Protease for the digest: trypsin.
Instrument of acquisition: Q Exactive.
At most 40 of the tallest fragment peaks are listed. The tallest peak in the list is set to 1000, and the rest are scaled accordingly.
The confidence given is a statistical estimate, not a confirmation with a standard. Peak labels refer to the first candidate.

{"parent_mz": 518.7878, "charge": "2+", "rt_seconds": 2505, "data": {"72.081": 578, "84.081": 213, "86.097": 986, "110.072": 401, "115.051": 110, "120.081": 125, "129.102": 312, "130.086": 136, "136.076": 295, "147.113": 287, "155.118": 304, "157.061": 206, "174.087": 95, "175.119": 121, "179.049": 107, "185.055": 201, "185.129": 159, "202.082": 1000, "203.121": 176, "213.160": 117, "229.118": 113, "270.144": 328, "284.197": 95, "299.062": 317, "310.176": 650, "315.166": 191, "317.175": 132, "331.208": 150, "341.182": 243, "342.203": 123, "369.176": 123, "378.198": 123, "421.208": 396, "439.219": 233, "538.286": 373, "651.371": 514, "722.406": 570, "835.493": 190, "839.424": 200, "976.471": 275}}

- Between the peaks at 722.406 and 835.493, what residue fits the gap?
  The two peaks differ by 113.087; this matches leucine or isoleucine (L/I), residue mass 113.084.

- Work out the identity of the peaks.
  147.113 [y1 +K] | 310.176 [y2 +Y] | 439.219 [y3 +E] | 538.286 [y4 +V] | 651.371 [y5 +L] | 722.406 [y6 +A] | 835.493 [y7 +L] | 202.082 [b2 +SN] | 315.166 [b3 +L] | 129.102 [y1-H2O] | 130.086 [y1-NH3] | 421.208 [y3-H2O] | 185.055 [b2-NH3] | 369.176 [b4-NH3] | 174.087 [a2] | 185.129 [LA internal] | 213.160 [LV internal] | 229.118 [VE internal] | 284.197 [ALV internal] | 342.203 [LVE internal] | 72.081 [imm V] | 84.081 [imm K-NH3] | 86.097 [imm L/I] | 136.076 [imm Y]

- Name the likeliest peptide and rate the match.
  SNLALVEYK (99%)

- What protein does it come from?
  M81 family metallopeptidase (FUT82_04285, A0AAE6IS75, Treponema phagedenis), residues 398 to 406 (shared; other genes: 1).

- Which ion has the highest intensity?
  At m/z 202.082: b2, corresponding to the first 2 residues (SN), charge 1+.

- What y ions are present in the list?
  y1, y2, y3, y4, y5, y6 and y7.

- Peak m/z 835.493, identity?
  The identity of the m/z 835.493 peak is y7: the last 7 residues (LALVEYK), charge 1+.